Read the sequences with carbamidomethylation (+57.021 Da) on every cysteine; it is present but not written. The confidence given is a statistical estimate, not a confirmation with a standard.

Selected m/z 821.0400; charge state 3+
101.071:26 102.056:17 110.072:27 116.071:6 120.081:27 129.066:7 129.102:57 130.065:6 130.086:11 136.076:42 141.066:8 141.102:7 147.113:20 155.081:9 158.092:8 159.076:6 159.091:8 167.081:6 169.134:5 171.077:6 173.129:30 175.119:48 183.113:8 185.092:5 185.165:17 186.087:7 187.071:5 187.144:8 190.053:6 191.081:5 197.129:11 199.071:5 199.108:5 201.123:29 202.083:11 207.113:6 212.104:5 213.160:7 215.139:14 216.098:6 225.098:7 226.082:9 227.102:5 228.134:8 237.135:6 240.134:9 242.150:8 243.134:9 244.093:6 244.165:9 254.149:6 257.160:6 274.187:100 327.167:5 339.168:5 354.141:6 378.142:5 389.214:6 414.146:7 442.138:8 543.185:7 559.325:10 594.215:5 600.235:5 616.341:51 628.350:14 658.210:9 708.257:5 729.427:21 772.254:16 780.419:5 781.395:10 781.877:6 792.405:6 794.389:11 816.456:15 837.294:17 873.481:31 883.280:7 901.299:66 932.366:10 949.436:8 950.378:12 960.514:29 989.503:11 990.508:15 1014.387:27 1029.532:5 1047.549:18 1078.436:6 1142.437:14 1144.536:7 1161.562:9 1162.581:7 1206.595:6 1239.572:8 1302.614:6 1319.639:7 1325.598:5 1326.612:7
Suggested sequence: [Acetyl]-M[Oxidation]DHTDNELQGTNSSGSLGGLDVR
Estimated probability: 90%
Lower-ranked matches: none close
Modified residues: acetylation on the N-terminus and oxidation on M1; Theoretical neutral mass: 2460.0823 Da; Precursor error: +6.4 ppm; Taxon: Homo sapiens; Residues whose order the peaks leave open: D2-H3, T11-N12, G19-L20
Explained peaks: {"y2+": 274.187, "b7+": 901.299, "y6+": 616.341, "y1+": 175.119, "y9+": 873.481, "int. SL-CO": 173.129, "int. SL": 201.123, "y10+": 960.514, "imm. H": 110.072, "b8+": 1014.387, "imm. Q": 101.071, "y7+": 729.427, "y11+": 1047.549, "b7-CH4SO+": 837.294, "imm. E": 102.056, "b6+": 772.254, "y8+": 816.456, "b9+": 1142.437, "int. EL-CO": 215.139, "b8-CH4SO+": 950.378, "int. NS": 202.083, "y5+": 559.325, "b5+": 658.210, "int. EL": 243.134, "int. NE-H2O": 226.082, "y1-NH3+": 158.092, "int. LGG": 228.134, "int. GT-H2O": 141.066, "int. LQ": 242.150, "int. SL-H2O": 183.113, "b3+": 442.138, "y14+": 1319.639, "int. QG": 186.087, "b4+": 543.185, "a3+": 414.146, "b7-H2O+": 883.280, "int. GT": 159.076, "b1+": 190.053, "int. TN": 216.098, "int. DHT": 354.141, "b9-CH4SO+": 1078.436, "y3+": 389.214, "y14-NH3+": 1302.614, "y2-NH3+": 257.160, "int. NE": 244.093, "b10++": 600.235, "b6-CH4SO+": 708.257, "y11-H2O+": 1029.532, "b5-CH4SO+": 594.215, "b3-CH4SO+": 378.142}

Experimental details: Sample species: Homo sapiens. The sample: material: peripheral blood mononuclear cells; treatment: untreated control; extract: nuclear proteins; method: Q Exactive LC-MS/MS. Proteolysis: trypsin. Peptide fragmentation: HCD.